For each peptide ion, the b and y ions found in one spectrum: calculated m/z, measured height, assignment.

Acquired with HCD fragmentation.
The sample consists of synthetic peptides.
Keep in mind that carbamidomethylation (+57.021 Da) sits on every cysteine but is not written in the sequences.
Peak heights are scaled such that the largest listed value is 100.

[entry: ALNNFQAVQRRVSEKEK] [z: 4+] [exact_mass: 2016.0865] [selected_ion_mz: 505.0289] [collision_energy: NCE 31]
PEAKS
147.113:41.0% (y1)
185.128:23.0% (b2)
276.155:7.0% (y2)
299.171:3.0% (b3)
404.250:3.0% (y3)
420.246:1.0% (y10³⁺)
438.251:2.0% (y7²⁺)
443.925:4.0% (y11³⁺)
486.611:6.0% (y12³⁺)
516.301:2.0% (y8²⁺)
533.293:2.0% (y4)
535.634:13.0% (y13³⁺)
571.807:2.0% (b10²⁺)
573.648:26.0% (y14³⁺)
580.331:2.0% (y9²⁺)
611.662:100.0% (y15³⁺)
624.334:4.0% (b16³⁺)
629.865:2.0% (y10²⁺)
649.357:11.0% (y16³⁺)
665.383:13.0% (y11²⁺)
719.393:3.0% (y6)
729.413:12.0% (y12²⁺)
802.947:17.0% (y13²⁺)
859.968:9.0% (y14²⁺)
916.990:2.0% (y15²⁺)

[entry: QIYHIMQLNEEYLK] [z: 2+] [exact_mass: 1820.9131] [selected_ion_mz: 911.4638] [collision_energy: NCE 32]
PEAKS
147.113:31.0% (y1)
242.150:28.0% (b2)
260.197:36.0% (y2)
405.213:15.0% (b3)
423.260:33.0% (y3)
457.731:5.0% (b7²⁺)
514.273:14.0% (b8²⁺)
542.272:37.0% (b4)
552.303:18.0% (y4)
571.295:3.0% (b9²⁺)
635.816:10.0% (b10²⁺)
655.356:24.0% (b5)
681.345:11.0% (y5)
700.337:3.0% (b11²⁺)
709.361:35.0% (y11²⁺)
786.397:21.0% (b6)
790.893:19.0% (y12²⁺)
795.388:22.0% (y6)
847.435:7.0% (y13²⁺)
908.472:23.0% (y7)
914.455:16.0% (b7)
1027.539:14.0% (b8)
1036.531:23.0% (y8)
1141.582:3.0% (b9)
1167.571:100.0% (y9)
1270.625:6.0% (b10)
1280.656:55.0% (y10)
1399.667:11.0% (b11)
1417.714:25.0% (y11)
1562.731:3.0% (b12)
1580.778:10.0% (y12)

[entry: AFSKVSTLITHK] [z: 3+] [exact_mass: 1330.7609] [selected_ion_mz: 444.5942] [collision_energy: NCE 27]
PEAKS
147.113:9.0% (y1)
219.113:23.0% (b2)
249.655:11.0% (y4²⁺)
284.172:19.0% (y2)
306.145:2.0% (b3)
306.197:10.0% (y5²⁺)
356.721:2.0% (y6²⁺)
385.219:55.0% (y3)
400.237:2.0% (y7²⁺)
434.240:2.0% (b4)
449.771:3.0% (y8²⁺)
498.303:73.0% (y4)
513.819:12.0% (y9²⁺)
533.308:7.0% (b5)
557.335:100.0% (y10²⁺)
611.388:23.0% (y5)
620.340:7.0% (b6)
630.869:47.0% (y11²⁺)
712.435:9.0% (y6)
721.388:22.0% (b7)
799.467:32.0% (y7)
834.472:11.0% (b8)
898.536:30.0% (y8)